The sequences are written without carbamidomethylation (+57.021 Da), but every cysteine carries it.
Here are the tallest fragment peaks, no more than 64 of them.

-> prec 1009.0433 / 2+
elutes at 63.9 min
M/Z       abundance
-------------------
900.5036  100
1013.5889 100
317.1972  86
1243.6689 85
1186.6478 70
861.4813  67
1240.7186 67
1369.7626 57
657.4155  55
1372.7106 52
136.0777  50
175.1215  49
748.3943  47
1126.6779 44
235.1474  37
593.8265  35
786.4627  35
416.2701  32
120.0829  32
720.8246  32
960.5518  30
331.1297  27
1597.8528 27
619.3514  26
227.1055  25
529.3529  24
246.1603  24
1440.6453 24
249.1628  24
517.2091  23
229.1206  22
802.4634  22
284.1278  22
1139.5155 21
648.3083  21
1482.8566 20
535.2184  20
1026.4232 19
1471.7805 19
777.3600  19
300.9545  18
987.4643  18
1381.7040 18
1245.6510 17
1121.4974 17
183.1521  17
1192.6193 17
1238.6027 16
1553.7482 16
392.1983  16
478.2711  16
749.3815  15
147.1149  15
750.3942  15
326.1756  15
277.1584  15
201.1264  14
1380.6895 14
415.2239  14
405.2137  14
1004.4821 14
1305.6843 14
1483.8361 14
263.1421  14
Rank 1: GFSGADLENLLNEGALVAAR, very high, 99%
Chemical formula: C87H141N25O30 | Calculated mass: 2016.0276 Da | Matched intensity: 44% | Bonds covered: 13 of 19 | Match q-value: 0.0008 | Source protein: ATP-dependent zinc metalloprotease FtsH (ftsH, A0A1D2KGM4) | Species: Brochothrix thermosphacta | Neutral mass: 2016.072 Da | Peptide ends: one end was not made by the enzyme | Order taken from the database: G1-D6, G14-A15
Peak identities: Imm-F (120.0829), y1 (175.1215), y2 (246.1603), y3 (317.1972), int(SGAD) (331.1297), y4 (416.2701), b6-H2O (517.2091), y5 (529.3529), b6 (535.2184), b7 (648.3083), y7 (657.4155), b8 (777.3600), y8 (786.4627), y9 (900.5036), b10-NH3 (987.4643), b10 (1004.4821), y10 (1013.5889), y11 (1126.6779), y12 (1240.7186), y13 (1369.7626), y14 (1482.8566)

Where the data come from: Cells lysed in 8 M urea by bead beating, reduced (DTT), alkylated (chloroacetamide), trypsin digested, desalted; nanoLC C18 50 min gradient on Q Exactive HF-X, DDA, HCD, positive mode, label-free quantification. Digest: trypsin. Spectra were recorded on Q Exactive HF-X using HCD fragmentation.